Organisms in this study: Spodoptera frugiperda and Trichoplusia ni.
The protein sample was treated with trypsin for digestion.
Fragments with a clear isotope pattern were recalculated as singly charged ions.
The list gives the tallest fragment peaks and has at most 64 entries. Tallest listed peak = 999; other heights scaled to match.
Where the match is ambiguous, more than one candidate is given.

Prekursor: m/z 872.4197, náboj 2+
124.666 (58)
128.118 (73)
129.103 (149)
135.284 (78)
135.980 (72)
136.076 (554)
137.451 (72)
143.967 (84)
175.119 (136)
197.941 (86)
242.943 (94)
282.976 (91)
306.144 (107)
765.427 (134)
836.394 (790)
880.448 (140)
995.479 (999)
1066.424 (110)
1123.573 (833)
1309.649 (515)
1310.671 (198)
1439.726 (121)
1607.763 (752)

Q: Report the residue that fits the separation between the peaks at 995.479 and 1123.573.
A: They sit 128.094 apart, and that matches lysine (K) (residue mass 128.095).

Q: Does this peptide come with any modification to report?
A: Negative.

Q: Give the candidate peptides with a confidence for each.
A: AAYEWKDDSNYLLR
ID confidence: 99%

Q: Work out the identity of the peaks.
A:
- 136.076: imm Y
- 175.119: y_1+
- 306.144: b_3+
- 765.427: y_6+
- 880.448: y_7+
- 995.479: y_8+
- 1123.573: y_9+
- 1309.649: y_10+

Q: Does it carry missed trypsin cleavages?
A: 1: after K6.

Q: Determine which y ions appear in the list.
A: y1, y6, y7, y8, y9 and y10.

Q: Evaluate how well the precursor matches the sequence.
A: With a calculated m/z of 872.4205, the error comes to -0.9 ppm.